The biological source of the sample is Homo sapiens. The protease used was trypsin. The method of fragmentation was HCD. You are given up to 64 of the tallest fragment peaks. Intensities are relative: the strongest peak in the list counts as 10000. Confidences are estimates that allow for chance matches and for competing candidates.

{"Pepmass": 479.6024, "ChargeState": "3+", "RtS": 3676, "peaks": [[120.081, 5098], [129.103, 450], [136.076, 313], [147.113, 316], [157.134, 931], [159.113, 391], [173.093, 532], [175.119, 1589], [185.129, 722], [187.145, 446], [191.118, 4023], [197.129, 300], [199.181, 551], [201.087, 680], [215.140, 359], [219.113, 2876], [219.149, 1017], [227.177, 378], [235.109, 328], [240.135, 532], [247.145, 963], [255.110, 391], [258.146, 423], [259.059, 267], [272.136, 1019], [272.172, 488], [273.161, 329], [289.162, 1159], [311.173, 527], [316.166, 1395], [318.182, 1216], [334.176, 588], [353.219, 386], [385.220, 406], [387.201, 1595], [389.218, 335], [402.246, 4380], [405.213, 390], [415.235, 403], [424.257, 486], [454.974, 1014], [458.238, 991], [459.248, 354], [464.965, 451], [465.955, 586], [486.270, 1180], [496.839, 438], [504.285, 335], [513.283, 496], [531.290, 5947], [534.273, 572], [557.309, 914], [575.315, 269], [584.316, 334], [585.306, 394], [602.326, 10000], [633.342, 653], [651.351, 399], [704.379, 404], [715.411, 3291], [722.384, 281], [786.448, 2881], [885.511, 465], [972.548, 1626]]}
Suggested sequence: AFVFSVALAEINR - 99%
Formula: C67H105N17O18
Monoisotopic mass: 1435.7823 Da
Error: +2.1 ppm
Matched intensity: 79%
Bond coverage: 11 of 12
Protein match: UPF0547 protein C16orf87 (C16orf87, Q6PH81)
Order taken from the database: A1-F2
Peak assignments:
ion	m/z
imm F	120.08
internal AL-CO	157.13
internal AE-CO	173.09
y1	175.12
internal AL	185.13
a2	191.12
internal AE	201.09
b2	219.11
internal FV-CO	219.15
internal FS	235.11
internal SVA-H2O	240.14
internal FV	247.15
internal SVA	258.15
y2-NH3	272.14
y2	289.16
internal VFS-H2O	316.17
b3	318.18
internal VFS	334.18
y3-NH3	385.22
y3	402.25
internal FSVA	405.21
y4-H2O	513.28
y4	531.29
b5-H2O	534.27
y5-H2O	584.32
y5-NH3	585.31
y5	602.33
b6-H2O	633.34
b6	651.35
b7-H2O	704.38
y6	715.41
b7	722.38
y7	786.45
y8	885.51
y9	972.55